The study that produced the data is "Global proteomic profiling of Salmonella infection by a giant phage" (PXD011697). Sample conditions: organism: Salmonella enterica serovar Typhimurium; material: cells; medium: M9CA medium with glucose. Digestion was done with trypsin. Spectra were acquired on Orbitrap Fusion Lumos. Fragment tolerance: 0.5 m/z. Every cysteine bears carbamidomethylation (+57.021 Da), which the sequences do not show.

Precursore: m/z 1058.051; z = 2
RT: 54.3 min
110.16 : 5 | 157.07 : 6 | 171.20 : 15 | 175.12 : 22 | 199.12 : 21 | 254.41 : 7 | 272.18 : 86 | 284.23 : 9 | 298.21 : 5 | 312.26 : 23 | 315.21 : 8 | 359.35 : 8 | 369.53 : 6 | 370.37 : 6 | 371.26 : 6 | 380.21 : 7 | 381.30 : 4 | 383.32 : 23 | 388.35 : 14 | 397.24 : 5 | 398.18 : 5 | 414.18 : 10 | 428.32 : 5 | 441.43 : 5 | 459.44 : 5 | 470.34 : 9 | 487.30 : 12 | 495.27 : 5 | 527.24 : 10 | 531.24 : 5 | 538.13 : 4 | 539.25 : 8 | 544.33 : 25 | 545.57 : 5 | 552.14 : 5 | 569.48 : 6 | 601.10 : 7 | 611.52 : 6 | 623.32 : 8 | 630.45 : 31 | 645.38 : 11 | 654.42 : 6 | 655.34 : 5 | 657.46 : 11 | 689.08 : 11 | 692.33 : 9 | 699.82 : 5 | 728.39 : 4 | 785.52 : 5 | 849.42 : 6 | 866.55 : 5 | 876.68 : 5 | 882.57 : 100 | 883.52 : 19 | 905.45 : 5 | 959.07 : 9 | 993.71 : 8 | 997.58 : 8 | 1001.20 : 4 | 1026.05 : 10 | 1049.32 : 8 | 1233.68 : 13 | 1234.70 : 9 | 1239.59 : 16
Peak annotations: y1 (175.12) | y5 (487.30) | y6 (544.33) | y7 (657.46) | y8 (728.39) | y9 (785.52) | y10 (882.57) | y11 (997.58) | y14 (1239.59) | y15++ (689.08) | y21++ (959.07) | b2 (199.12) | b3 (312.26) | b4 (383.32) | b9 (876.68) | b13 (1233.68) | y1-H2O (157.07) | y3-H2O (315.21) | y5-NH3 (470.34) | y6-NH3 (527.24) | a2 (171.20) | a3 (284.23) | a7 (654.42) | immonium H (110.16) | y10 M+1 (883.52) | b13 M+1 (1234.70)
Likeliest peptide: VVIAIDAGHGGQDPGAIGPGGTR (99%)
Modifications: none; Chemical formula: C90H147N29O30; Share of listed intensity explained: 54%; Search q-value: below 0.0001; Neutral mass: 2114.087 Da